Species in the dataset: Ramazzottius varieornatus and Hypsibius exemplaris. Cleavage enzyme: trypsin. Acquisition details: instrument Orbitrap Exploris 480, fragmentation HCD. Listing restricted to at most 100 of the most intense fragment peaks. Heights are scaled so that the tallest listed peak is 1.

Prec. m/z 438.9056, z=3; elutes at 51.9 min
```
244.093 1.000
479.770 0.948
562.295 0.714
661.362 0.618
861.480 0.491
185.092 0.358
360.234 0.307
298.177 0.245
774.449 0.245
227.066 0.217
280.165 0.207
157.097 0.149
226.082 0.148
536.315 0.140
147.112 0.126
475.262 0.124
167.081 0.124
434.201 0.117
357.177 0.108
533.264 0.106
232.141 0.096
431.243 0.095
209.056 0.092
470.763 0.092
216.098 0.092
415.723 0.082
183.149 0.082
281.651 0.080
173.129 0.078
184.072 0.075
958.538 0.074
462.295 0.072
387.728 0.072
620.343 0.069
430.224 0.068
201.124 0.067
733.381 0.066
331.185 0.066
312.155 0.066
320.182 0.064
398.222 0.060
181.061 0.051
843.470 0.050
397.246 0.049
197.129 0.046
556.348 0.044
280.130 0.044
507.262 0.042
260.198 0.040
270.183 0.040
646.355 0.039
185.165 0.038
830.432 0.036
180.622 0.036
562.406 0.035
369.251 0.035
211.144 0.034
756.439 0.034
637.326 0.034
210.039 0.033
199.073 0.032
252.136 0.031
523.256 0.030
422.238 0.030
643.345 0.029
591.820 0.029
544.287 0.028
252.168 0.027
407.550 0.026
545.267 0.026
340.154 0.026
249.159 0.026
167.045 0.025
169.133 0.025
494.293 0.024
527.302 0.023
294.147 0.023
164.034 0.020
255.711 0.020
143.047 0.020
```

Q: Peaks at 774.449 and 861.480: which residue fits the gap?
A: The gap comes to 87.031. The residue that fits is serine (S), residue mass 87.032.

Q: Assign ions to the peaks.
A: 147.112 (y1 +K), 360.234 (y3 +GR), 180.622 (y3^2), 475.262 (y4 +D), 562.295 (y5 +S), 281.651 (y5^2), 661.362 (y6 +V), 331.185 (y6^2), 774.449 (y7 +I), 387.728 (y7^2), 861.480 (y8 +S), 431.243 (y8^2), 958.538 (y9 +P), 479.770 (y9^2), 320.182 (y9^3), 536.315 (y10^2 +L), 244.093 (b2 +DQ), 357.177 (b3 +L), 544.287 (y5-H2O), 545.267 (y5-NH3), 756.439 (y7-H2O), 843.470 (y8-H2O), 422.238 (y8-H2O^2), 470.763 (y9-H2O^2), 527.302 (y10-H2O^2), 226.082 (b2-H2O), 227.066 (b2-NH3), 340.154 (b3-NH3), 523.256 (b5-H2O), 216.098 (a2), 157.097 (PS-CO internal), 167.081 (PS-H2O internal), 173.129 (SI-CO internal), 183.149 (LP-CO internal), 185.092 (PS internal), 201.124 (SI internal), 211.144 (LP internal), 280.165 (LPS-H2O internal), 298.177 (LPS internal), 397.246 (PSIV internal)

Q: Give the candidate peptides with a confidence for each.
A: DQLPSIVSDGRK, 99%